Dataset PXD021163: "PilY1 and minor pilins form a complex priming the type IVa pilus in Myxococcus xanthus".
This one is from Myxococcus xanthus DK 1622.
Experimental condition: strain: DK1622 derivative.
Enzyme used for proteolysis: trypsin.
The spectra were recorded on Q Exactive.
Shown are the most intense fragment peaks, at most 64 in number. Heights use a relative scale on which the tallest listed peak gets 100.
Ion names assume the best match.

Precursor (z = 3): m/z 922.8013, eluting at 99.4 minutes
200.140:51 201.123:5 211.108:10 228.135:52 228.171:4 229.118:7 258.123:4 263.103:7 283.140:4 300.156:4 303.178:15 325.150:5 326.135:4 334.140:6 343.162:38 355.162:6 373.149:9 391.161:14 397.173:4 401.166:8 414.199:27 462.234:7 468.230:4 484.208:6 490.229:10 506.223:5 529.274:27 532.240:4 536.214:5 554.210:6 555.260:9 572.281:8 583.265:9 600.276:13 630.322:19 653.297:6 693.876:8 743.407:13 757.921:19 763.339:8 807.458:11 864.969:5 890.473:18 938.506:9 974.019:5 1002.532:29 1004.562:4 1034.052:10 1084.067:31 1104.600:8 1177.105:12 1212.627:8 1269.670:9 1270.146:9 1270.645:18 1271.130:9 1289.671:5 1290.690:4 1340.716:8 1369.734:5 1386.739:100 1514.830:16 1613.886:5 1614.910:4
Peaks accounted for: y(2) at 303.178; y(4) at 529.274; y(5) at 630.322; y(6) at 743.407; y(7) at 890.473; y(9) at 1104.600; y(11) at 1289.671; y(12) at 1386.739; y(12)^2 at 693.876; y(13) at 1514.830; y(13)^2 at 757.921; y(14) at 1613.886; y(14)^2 at 807.458; y(15)^2 at 864.969; y(16)^2 at 938.506; y(17)^2 at 974.019; y(18)^2 at 1002.532; y(19)^2 at 1084.067; y(20)^2 at 1177.105; y(21)^2 at 1212.627; y(22)^2 at 1270.146; b(2) at 228.135; b(3) at 343.162; b(4) at 414.199; b(5) at 600.276; b(6) at 763.339; b(2)-17 at 211.108; b(3)-18 at 325.150; b(3)-17 at 326.135; b(4)-17 at 397.173; a(2) at 200.140; a(5) at 572.281; int LD-28 at 201.123; int VK at 228.171; int LD at 229.118; int AW at 258.123; int FD at 263.103; int PGQ at 283.140; int LDA at 300.156; int AFD at 334.140; int PEQ at 355.162; int DAW at 373.149; int GAFD at 391.161; int DAWY at 536.214; y(22)^2 M+1 at 1270.645
Best candidate: NLDAWYGAFDVKPGQTLFLTPEQR
Match confidence: 0.99
Next best: none
Modifications: none; Theoretical neutral mass: 2765.3813 Da; Intensity explained: 84%; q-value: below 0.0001; Residues the ladder does not order: N1-L2, G14-Q15, T16-L17, P21-E22, Q23-R24